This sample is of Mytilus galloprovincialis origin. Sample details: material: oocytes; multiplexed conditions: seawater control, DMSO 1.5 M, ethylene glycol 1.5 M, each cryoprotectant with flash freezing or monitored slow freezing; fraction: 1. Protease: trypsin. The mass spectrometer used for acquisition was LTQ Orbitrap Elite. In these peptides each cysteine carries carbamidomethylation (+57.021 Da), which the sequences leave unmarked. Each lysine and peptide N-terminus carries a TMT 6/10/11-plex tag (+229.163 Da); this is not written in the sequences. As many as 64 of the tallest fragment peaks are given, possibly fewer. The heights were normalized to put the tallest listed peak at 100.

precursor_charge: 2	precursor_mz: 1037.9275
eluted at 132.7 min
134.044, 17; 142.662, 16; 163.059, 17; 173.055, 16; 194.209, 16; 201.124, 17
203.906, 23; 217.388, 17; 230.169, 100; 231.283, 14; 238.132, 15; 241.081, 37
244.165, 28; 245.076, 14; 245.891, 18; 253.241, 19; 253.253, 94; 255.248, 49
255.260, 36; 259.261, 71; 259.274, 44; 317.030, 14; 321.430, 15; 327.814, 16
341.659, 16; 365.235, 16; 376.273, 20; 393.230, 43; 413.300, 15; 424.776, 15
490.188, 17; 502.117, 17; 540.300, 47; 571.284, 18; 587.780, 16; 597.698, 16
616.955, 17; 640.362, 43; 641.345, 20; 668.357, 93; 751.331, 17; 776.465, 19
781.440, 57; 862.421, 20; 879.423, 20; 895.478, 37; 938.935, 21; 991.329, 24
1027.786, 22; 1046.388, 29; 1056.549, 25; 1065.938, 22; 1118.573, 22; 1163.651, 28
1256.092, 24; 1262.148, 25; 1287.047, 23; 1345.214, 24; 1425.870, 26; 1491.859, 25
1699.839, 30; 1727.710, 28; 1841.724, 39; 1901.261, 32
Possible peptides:
- YFQINNEDEEEEDGD (moderate)
Assignments:
134.044 → y1+
393.230 → b1+
540.300 → b2+
668.357 → b3+
781.440 → b4+
895.478 → b5+
173.055 → y2-H2O+
365.235 → a1+
640.362 → a3+
230.169 → intact tag